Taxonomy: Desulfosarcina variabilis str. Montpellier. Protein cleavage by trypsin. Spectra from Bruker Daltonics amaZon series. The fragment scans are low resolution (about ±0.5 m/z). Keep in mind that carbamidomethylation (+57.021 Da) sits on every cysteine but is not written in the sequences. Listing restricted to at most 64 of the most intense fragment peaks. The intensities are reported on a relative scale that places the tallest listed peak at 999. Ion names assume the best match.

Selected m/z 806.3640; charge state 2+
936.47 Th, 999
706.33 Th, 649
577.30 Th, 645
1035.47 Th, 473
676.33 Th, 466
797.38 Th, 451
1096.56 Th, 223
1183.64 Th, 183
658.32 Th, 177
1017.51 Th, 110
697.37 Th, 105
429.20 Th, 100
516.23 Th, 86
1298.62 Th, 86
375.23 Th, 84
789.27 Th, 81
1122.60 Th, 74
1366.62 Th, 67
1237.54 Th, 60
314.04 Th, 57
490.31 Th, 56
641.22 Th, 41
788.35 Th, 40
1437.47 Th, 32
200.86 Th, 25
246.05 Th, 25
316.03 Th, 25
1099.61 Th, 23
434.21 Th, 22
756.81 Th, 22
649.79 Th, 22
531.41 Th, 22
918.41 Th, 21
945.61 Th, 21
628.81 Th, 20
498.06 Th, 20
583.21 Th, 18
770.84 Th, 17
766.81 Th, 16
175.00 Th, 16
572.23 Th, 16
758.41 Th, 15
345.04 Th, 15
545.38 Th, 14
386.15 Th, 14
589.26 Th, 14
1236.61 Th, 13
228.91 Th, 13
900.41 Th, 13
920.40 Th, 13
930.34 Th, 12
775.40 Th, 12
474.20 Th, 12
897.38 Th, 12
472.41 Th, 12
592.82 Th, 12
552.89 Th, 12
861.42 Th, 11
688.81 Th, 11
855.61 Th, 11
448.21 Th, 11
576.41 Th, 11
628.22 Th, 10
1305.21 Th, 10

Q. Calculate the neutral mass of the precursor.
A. The calculation (m/z − 1.00728) × 2 returns 1610.713 Da.

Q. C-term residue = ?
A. The residue is arginine (R).

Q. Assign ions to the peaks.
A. y2 at 246.05 | y3 at 375.23 | b4 at 429.20 | y4 at 490.31 | b5 at 516.23 | y5 at 577.30 | y11(2+) at 649.79 | b6-H2O or y6-H2O at 658.32 | y6 or b6 at 676.33 | y12-H2O(2+) at 697.37 | y12(2+) at 706.33 | precursor-H2O(2+) at 797.38 | y8 at 936.47 | b9-H2O at 1017.51 | b9 at 1035.47 | y9 at 1096.56 | b10 at 1122.60 | y10 at 1183.64 | b11 at 1237.54 | y11 at 1298.62 | b12 at 1366.62 | b13 at 1437.47

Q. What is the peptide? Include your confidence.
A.
#1 AELDSCPYVSDEAR (confident, 99%)

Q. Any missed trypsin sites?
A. Missed cleavages: none.

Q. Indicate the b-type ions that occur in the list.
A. b4, b5, b9, b10, b11, b12 and b13.

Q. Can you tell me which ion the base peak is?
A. The ion at m/z 936.47 is y8, corresponding to the last 8 residues (PYVSDEAR), charge 1+.